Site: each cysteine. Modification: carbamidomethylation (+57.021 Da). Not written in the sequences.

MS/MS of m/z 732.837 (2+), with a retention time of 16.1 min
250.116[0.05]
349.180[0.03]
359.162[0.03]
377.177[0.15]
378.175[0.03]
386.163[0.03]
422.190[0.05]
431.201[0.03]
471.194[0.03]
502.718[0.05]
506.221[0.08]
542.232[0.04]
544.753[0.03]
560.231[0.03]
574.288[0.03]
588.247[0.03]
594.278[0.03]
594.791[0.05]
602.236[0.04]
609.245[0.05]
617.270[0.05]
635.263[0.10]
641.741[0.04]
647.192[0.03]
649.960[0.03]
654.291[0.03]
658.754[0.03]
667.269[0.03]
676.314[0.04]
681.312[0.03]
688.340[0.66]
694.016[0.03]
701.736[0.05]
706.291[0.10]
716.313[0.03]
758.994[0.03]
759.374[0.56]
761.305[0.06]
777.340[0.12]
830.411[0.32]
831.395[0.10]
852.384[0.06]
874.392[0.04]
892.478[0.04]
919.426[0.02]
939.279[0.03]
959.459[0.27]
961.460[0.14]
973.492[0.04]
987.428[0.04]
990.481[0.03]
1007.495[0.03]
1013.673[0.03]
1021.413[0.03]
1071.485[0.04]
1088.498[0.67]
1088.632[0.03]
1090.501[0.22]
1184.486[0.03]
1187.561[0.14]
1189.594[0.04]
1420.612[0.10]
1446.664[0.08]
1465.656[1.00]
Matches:
* NYVEEAAPVCNAK, probability 0.99
PTMs: only the fixed ones
Chemical formula: C62H97N17O22S
Monoisotopic mass: 1463.6715 Da
Bonds covered: 7 of 12
Source protein: Actin cytoskeleton-regulatory complex protein SLA1 (PDIGIT_LOCUS5138, A0A9W4XHH1)
Position in protein: 62-74
Species: Periconia digitata
Matched peaks: 250.116 a2; 349.180 a3; 359.162 b3-H2O; 377.177 b3; 506.221 b4; 542.232 int(PVCNA); 544.753 y10 2+; 594.278 y11 2+; 635.263 b5; 688.340 y6; 706.291 b6; 759.374 y7; 777.340 b7; 830.411 y8; 874.392 b8; 959.459 y9; 1071.485 y10-NH3; 1088.498 y10; 1187.561 y11

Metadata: The sample derives from Periconia digitata. Experimental condition: strain: Y3 (CNCM I-4278); material: mycelium. Proteolytic enzyme: trypsin. Run on timsTOF Pro.